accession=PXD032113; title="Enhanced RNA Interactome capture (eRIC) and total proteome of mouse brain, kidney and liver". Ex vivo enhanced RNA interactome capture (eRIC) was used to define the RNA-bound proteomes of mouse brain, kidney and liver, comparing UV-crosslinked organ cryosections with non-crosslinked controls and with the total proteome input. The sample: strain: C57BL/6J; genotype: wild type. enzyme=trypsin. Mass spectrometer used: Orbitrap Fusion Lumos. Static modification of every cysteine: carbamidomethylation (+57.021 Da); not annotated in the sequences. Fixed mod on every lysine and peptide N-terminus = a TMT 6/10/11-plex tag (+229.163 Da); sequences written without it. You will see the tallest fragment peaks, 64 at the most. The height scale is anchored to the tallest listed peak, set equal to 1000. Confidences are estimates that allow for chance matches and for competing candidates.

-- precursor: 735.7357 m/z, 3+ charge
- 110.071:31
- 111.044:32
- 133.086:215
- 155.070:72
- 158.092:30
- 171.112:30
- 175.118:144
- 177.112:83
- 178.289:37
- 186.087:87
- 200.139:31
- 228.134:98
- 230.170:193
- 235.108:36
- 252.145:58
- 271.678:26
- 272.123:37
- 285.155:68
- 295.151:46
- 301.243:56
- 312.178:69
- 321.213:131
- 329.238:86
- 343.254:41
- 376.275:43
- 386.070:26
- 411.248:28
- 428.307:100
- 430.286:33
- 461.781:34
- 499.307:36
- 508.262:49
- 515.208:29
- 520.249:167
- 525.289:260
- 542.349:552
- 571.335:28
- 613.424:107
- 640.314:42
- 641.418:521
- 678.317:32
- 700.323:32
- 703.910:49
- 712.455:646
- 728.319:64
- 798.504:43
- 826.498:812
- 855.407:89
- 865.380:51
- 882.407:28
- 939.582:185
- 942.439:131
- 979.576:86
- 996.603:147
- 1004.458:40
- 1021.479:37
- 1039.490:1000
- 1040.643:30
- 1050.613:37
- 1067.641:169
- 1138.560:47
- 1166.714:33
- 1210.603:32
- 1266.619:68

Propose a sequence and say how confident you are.
VVNVANLGAVPSSQDNVHR
Certainty: 0.99

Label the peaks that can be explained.
1039.490,y9
826.498,b6
712.455,b5
542.349,b3
641.418,b4
525.289,y4
230.170,whole tag
939.582,b7
1067.641,b9
520.249,y9++
996.603,b8
175.118,y1
942.439,y8
613.424,a4
428.307,b2
228.134,internal-NL
855.407,y7
186.087,internal-AN
979.576,b8-NH3
329.238,b1
312.178,y2
1266.619,y12
285.155,internal-NVA
301.243,a1
508.262,y4-NH3
1138.560,y10
295.151,y2-NH3
798.504,a6
640.314,y5
1021.479,y9-H2O
1050.613,b9-NH3
272.123,internal-PSS
1166.714,b10
110.071,imm H
200.139,internal-NL-CO
158.092,y1-NH3
171.112,internal-VA
515.208,internal-PSSQD
411.248,y3

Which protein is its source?
AP-3 complex subunit beta-1 (Ap3b1, Q9Z1T1), residues 1037 to 1055.

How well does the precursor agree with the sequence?
Compared with the calculated m/z (735.7361), the error amounts to -0.5 ppm.